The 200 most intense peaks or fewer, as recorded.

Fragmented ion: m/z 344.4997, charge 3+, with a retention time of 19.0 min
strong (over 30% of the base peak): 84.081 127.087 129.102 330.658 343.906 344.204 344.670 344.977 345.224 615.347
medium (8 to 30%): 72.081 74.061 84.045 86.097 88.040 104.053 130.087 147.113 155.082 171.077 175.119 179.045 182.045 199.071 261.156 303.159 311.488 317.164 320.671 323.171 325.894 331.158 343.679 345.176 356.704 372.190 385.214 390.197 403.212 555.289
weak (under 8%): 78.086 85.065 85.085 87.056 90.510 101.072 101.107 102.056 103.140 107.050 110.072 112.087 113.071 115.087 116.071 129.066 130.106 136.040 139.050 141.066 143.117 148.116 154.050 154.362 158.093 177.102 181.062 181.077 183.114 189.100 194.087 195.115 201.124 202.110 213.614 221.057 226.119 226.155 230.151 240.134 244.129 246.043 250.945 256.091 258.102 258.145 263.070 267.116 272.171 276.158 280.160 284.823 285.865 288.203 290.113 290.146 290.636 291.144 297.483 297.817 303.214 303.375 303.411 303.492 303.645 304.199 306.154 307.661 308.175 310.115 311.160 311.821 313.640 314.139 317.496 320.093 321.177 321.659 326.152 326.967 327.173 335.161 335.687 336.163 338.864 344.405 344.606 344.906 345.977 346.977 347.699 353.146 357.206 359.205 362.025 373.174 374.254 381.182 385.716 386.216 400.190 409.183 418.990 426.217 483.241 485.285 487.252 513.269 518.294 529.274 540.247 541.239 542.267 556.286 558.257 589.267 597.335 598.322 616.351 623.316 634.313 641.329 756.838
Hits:
1. DM(+15.99)GPPKENK (prob. 99%)
Modifications: oxidation on M2
Chemical formula: C42H70N12O16S
Precursor error: +1.9 ppm
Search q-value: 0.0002
Measured neutral mass: 1030.477 Da
Labelled peaks: 147.11 y1 +K, 74.06 y1^2+, 261.16 y2 +N, 390.20 y3 +E, 518.29 y4 +K, 615.35 y5 +P, 308.18 y5^2+, 356.70 y6^2+ +P, 385.21 y7^2+ +G, 306.15 y8^3+ +M(+15.99), 263.07 b2 +DM(+15.99), 320.09 b3 +G, 129.10 y1-H2O, 130.09 y1-NH3, 244.13 y2-NH3, 372.19 y3-H2O, 373.17 y3-NH3, 597.34 y5-H2O, 598.32 y5-NH3, 347.70 y6-H2O^2+, 199.07 b2-CH4SO, 256.09 b3-CH4SO, 353.15 b4-CH4SO, 88.04 a1, 84.05 imm(E-H2O), 84.08 imm(K-NH3), 87.06 imm(N), 101.11 imm(K), 102.06 imm(E), 104.05 imm(M), 85.09 imm(K-NH3) isotope, 130.11 y1-H2O isotope, 148.12 y1 isotope, 357.21 y6^2+ isotope, 385.72 y7^2+ isotope, 386.22 y7^2+ 2nd isotope, 616.35 y5 isotope

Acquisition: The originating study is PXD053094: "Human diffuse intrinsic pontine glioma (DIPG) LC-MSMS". Derived from Homo sapiens. Whole-cell lysates of DIPG cells immunoprecipitated with anti-Flag affinity gel, eluates run on SDS-PAGE, Coomassie-stained bands excised, in-gel digested and analysed by LC-MS/MS on a Q Exactive HF; database search against human UniProt at 1% FDR. Experimental condition: material: anti-Flag immunoprecipitate from whole-cell lysate; extract: Flag affinity pull-down, SDS-PAGE gel bands. Protease: trypsin. The peptide ions were fragmented by HCD; the mass spectrometer was Q Exactive HF.